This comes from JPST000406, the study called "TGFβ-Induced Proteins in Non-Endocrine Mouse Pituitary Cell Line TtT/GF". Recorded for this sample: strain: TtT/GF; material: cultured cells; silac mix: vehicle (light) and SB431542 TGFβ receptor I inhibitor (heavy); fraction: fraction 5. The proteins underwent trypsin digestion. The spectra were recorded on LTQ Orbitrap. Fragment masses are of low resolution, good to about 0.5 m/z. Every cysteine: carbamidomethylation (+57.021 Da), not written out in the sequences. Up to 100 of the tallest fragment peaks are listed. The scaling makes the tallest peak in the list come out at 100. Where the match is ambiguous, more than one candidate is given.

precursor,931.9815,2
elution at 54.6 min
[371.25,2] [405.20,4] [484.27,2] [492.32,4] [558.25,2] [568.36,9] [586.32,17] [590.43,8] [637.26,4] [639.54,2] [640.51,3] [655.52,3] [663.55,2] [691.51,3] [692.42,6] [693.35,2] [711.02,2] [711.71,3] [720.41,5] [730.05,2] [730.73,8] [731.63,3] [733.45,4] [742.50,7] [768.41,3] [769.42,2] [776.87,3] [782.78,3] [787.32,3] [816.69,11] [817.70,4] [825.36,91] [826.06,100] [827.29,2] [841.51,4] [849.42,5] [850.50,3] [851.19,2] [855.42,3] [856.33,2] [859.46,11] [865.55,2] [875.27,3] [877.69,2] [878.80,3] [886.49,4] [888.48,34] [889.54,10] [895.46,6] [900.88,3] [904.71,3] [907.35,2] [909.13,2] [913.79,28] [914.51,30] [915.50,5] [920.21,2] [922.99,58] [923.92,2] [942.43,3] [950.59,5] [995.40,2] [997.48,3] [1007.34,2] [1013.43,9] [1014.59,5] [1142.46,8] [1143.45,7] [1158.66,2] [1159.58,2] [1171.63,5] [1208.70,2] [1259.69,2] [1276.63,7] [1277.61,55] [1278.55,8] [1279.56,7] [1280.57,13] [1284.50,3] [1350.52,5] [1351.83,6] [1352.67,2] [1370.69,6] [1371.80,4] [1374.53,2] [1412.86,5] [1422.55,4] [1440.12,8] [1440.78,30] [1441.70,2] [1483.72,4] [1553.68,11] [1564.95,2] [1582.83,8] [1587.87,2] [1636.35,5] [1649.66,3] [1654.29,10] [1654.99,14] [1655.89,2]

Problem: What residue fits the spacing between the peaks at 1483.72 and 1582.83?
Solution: Measured gap 99.11 versus residue mass 99.07: a match to valine (V).

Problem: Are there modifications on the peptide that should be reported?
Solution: Yes. What should be reported: a heavy SILAC label on K16.

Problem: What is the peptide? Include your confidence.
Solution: HATIYPTEEELQAVQK(+6)
Match confidence: 99%

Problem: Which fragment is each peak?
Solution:
b4-H2O: 405.20
a5: 558.25
b5-H2O: 568.36
b5: 586.32
a6: 655.52
y6: 692.42
y6 isotope: 693.35
b8-H2O: 895.46
prec-H2O^2: 922.99
y8: 950.59
b10: 1171.63
y11-H2O: 1259.69
y11: 1277.61
y11 isotope: 1278.55
b12: 1412.86
y12: 1440.78
y12 isotope: 1441.70
b13: 1483.72
y13: 1553.68
b14: 1582.83
y14: 1654.99
y14 isotope: 1655.89

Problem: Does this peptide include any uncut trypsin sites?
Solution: None were missed.

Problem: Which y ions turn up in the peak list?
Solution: y6, y8, y11, y12, y13 and y14.

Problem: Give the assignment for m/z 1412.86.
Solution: The peak at m/z 1412.86 belongs to b12, i.e. the first 12 residues (HATIYPTEEELQ), charge 1+.

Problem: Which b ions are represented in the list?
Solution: b5, b10, b12, b13 and b14.